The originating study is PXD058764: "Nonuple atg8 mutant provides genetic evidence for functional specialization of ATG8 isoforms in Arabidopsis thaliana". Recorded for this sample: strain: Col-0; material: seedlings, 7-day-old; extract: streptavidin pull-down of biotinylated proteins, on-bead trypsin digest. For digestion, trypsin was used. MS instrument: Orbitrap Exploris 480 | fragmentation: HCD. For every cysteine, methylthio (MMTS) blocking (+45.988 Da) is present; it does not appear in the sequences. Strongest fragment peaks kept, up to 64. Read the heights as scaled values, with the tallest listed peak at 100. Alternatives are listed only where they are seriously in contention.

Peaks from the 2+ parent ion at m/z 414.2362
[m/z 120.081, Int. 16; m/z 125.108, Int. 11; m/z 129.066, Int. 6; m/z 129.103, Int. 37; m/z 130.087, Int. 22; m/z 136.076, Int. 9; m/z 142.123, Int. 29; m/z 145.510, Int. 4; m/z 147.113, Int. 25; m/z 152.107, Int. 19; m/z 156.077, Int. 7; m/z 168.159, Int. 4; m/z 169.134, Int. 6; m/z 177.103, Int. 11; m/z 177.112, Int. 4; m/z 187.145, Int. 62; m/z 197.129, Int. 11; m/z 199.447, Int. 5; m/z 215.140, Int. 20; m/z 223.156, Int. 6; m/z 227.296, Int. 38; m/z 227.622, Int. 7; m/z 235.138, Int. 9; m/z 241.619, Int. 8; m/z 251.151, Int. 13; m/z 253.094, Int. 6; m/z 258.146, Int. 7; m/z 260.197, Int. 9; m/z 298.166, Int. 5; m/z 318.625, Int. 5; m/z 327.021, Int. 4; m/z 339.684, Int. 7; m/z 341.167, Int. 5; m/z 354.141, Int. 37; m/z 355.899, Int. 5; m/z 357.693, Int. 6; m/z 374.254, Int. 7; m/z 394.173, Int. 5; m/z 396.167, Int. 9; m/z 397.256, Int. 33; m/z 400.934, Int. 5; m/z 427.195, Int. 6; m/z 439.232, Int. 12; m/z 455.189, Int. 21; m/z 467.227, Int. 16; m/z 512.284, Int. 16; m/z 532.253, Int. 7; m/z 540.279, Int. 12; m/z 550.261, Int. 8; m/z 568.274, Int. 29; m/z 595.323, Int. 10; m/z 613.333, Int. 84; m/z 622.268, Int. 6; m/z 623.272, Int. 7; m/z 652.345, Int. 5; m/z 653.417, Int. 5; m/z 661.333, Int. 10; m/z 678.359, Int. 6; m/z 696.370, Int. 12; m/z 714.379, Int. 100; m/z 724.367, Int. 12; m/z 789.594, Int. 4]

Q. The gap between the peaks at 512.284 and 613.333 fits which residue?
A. The gap amounts to 101.049; the matching residue is threonine (T) at residue mass 101.048.

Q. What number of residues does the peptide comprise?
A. 7 residues.

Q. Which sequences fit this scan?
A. {"LTTDHLK": "strong, 90%", "LTTDHIK": "very weak, 10%"}

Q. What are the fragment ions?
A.
mz,ion
147.113,y1+
260.197,y2+
397.256,y3+
512.284,y4+
613.333,y5+
714.379,y6+
357.693,y6++
215.140,b2+
568.274,b5+
129.103,y1-H2O+
130.087,y1-NH3+
595.323,y5-H2O+
298.166,y5-H2O++
696.370,y6-H2O+
197.129,b2-H2O+
550.261,b5-H2O+
187.145,a2+
540.279,a5+
223.156,HL-CO internal
251.151,HL internal
253.094,DH internal
354.141,TDH internal
455.189,TTDH internal
467.227,TDHL internal

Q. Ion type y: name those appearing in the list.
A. y1, y2, y3, y4, y5 and y6.

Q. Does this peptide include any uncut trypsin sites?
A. No site was missed.

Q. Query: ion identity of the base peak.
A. Peak at m/z 714.379, assigned y6+: the last 6 residues (TTDHLK), charge 1+.